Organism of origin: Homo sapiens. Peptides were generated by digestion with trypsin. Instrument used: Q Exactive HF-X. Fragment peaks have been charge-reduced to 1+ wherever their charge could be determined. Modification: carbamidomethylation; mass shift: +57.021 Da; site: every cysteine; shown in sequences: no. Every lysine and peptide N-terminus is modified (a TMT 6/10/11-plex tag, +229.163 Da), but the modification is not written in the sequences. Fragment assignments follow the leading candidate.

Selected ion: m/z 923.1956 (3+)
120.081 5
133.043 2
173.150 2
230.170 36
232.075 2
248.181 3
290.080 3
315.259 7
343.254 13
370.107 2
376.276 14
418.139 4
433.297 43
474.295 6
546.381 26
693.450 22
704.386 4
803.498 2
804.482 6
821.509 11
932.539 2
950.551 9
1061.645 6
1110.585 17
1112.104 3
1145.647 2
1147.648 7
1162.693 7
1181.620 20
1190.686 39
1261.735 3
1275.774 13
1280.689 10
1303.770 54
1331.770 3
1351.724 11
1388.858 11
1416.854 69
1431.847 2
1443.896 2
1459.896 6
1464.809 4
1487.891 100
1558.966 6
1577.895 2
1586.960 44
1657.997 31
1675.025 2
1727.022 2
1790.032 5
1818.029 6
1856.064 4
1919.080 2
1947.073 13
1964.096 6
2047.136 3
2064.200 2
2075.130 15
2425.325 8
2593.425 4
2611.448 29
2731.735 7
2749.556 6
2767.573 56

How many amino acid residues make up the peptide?
Peptide length = 18 residues.

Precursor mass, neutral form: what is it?
2766.565 Da, the result of (m/z minus 1.00728) times 3.

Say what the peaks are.
imm(F) 120.081 | imm(C(cam)) 133.043 | intact tag 230.170 | AC internal 232.075 | CE internal 290.080 | a1 315.259 | b1 343.254 | y1 376.276 | CEQ internal 418.139 | y2 433.297 | b2 474.295 | y3 546.381 | y4 693.450 | b4 704.386 | y5-NH3 804.482 | y5 821.509 | y6-H2O 932.539 | y6 950.551 | b5 1061.645 | y7 1110.585 | y16²⁺ 1147.648 | a6 1162.693 | y8 1181.620 | b6 1190.686 | a7 1275.774 | y9 1280.689 | b7 1303.770 | y10 1351.724 | a8 1388.858 | b8 1416.854 | a9 1459.896 | y11 1464.809 | b9 1487.891 | a10 1558.966 | y12 1577.895 | b10 1586.960 | b11 1657.997 | a12 1790.032 | b12 1818.029 | a13 1919.080 | b13 1947.073 | a14 2047.136 | y14 2064.200 | b14 2075.130 | y17 2425.325 | precursor 2767.573

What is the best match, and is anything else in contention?
#1 IMTEKELLAVACEQFLGK | confident